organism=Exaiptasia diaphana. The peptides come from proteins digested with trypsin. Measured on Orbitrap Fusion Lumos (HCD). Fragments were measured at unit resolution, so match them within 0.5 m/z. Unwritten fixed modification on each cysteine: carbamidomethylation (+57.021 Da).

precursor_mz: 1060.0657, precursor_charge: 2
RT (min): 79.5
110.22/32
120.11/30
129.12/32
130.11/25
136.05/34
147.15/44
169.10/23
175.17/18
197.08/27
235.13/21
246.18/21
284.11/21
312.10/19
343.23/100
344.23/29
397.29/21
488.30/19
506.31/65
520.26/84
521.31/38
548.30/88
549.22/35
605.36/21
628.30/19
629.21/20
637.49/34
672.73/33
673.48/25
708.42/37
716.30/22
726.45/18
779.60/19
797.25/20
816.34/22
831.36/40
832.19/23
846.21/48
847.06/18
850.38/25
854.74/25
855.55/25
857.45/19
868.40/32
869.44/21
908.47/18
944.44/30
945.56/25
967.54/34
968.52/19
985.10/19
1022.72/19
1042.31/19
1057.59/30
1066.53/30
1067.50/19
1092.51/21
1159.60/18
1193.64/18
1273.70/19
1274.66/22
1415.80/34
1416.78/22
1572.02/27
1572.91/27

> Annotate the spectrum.
147.15	y(1)
246.18	y(2)
343.23	y(3)
506.31	y(4)
605.36	y(5)
1572.02	y(15)
548.30	b(4)
716.30	b(6)
831.36	b(7)
944.44	b(8)
1057.59	b(9)
1273.70	b(11)
637.49	b(11)²⁺
1415.80	b(13)
708.42	b(13)²⁺
129.12	y(1)-H2O
488.30	y(4)-H2O
628.30	b(5)-NH3
110.22	imm. H
136.05	imm. Y
549.22	b(4) 13C
832.19	b(7) 13C
1416.78	b(13) 13C
1572.91	y(15) 13C

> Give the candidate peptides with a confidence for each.
(pyro)-QWLHPADLLTDAAVVYPVK
Confidence: very high
Other candidates: none

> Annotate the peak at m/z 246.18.
m/z 246.18, ion y(2), the last 2 residues (VK), charge 1+.